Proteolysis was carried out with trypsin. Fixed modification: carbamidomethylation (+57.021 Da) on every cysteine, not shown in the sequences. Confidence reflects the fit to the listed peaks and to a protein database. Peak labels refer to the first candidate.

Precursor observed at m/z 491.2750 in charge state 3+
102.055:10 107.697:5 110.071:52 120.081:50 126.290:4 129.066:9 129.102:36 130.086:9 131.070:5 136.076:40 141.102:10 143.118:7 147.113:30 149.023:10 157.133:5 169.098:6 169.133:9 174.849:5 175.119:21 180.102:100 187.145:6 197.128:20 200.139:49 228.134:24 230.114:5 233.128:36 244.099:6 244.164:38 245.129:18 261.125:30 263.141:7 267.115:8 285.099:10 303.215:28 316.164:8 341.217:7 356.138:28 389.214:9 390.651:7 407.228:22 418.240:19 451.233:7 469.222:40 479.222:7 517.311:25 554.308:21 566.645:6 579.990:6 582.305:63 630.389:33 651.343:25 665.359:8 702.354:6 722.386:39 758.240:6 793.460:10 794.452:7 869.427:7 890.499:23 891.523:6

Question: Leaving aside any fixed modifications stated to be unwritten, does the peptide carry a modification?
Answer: Yes. Reportable: oxidation on M2.

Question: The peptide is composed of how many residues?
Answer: The peptide is 12 residues long.

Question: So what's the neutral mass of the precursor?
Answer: Taking the proton mass 1.00728 off the m/z and then multiplying by 3 gives 1470.803 Da.

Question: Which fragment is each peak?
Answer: y1 (147.113), y2 (303.215), y3 (418.240), y4 (517.311), y5 (630.389), y6 (793.460), y7 (890.499), b2 (285.099), b3 (356.138), b4 (469.222), b5 (582.305), y1-H2O (129.102), y1-NH3 (130.086), a5 (554.308), immonium H (110.071), immonium Y (136.076)

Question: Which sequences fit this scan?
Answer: {"HM(+15.99)ALIPYIVDRK": "99%"}